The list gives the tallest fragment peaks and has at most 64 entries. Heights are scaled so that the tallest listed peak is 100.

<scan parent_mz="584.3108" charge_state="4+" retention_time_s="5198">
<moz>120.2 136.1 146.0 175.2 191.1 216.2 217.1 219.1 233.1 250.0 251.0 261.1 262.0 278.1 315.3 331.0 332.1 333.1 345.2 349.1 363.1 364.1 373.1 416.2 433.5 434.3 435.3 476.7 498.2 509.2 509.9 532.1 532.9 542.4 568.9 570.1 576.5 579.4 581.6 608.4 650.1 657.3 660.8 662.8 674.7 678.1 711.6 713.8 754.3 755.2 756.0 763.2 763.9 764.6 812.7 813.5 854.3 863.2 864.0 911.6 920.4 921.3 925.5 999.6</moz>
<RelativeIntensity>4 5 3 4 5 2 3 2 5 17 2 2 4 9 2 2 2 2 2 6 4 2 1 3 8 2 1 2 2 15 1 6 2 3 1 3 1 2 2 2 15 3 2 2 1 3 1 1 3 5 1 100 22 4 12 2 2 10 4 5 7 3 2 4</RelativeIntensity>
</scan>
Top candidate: NYAFNTVPEHVVGLMFALRR
Assignment confidence: secure, 99%
Close rivals: none
Chemical formula: C107H164N30O27S
Theoretical neutral mass: 2333.2103 Da
Precursor error: +1.6 ppm
Intensity explained: 57%
Bond coverage: 7 of 19
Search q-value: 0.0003
Residues the ladder does not order: N1-Y2, F4-N5, P8-E9, H10-R19
Interpreted peaks:
mz,ion
175.2,y(1)
650.1,y(11)(2+)
433.5,y(11)(3+)
763.2,y(13)(2+)
509.2,y(13)(3+)
812.7,y(14)(2+)
863.2,y(15)(2+)
278.1,b(2)
349.1,b(3)
250.0,a(2)
120.2,imm F
136.1,imm Y

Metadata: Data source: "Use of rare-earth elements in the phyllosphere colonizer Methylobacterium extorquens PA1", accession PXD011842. The sample under study is from Methylorubrum extorquens PA1. Protein cleavage by trypsin. The fragmentation method was HCD, and the measurements were made on Orbitrap Fusion. The fragment scans are low resolution (about ±0.5 m/z).